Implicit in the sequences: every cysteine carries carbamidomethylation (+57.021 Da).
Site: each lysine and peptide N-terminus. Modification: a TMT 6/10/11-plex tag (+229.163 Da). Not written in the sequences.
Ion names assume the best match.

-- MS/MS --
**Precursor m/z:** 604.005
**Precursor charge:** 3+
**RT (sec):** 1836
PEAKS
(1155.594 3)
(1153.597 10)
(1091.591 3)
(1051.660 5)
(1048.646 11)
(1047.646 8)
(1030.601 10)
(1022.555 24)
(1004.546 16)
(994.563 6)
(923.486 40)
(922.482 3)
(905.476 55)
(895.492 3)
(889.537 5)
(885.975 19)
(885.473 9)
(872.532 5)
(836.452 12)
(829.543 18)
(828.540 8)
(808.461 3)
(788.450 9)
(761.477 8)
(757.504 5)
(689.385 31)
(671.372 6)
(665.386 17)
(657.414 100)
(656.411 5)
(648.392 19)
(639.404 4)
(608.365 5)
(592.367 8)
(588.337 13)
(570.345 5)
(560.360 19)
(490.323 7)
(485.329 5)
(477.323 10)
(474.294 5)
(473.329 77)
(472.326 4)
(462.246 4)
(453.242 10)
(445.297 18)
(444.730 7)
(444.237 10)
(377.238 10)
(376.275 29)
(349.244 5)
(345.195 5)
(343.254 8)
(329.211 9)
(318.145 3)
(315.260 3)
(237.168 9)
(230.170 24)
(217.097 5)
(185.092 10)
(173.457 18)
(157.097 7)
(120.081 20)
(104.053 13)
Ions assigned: {"376.275": "y1 +K", "473.329": "y2 +P", "237.168": "y2^2", "560.360": "y3 +S", "657.414": "y4 +P", "329.211": "y4^2", "788.450": "y5 +M", "343.254": "b1 +I", "474.294": "b2 +M", "588.337": "b3 +N", "689.385": "b4 +T", "836.452": "b5 +F", "923.486": "b6 +S", "1022.555": "b7 +V", "1153.597": "b8 +M", "639.404": "y4-H2O", "671.372": "b4-H2O", "905.476": "b6-H2O", "1004.546": "b7-H2O", "315.260": "a1", "808.461": "a5", "895.492": "a6", "994.563": "a7", "157.097": "int PS-CO", "185.092": "int PS", "104.053": "imm M", "120.081": "imm F", "230.170": "cleaved tag"}
Assignment: IMNTFSVMPSPK
Est. probability: 99%
Modified residues: only the fixed ones | Elemental formula: C76[13C]8H138N16[15N]2O21S2 | Monoisotopic mass: 1808.9934 Da | Explained intensity: 65% | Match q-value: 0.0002 | Measured neutral mass: 1808.993 Da

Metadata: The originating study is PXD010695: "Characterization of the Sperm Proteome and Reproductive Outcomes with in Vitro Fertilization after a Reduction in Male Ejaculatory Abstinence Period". Sample organism: Homo sapiens. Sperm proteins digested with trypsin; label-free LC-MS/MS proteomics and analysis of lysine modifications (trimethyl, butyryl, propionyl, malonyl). Sample conditions: material: sperm from semen; clinical group: normal. Proteins were proteolysed with trypsin. The spectra come from Orbitrap Fusion, and fragmentation was by HCD.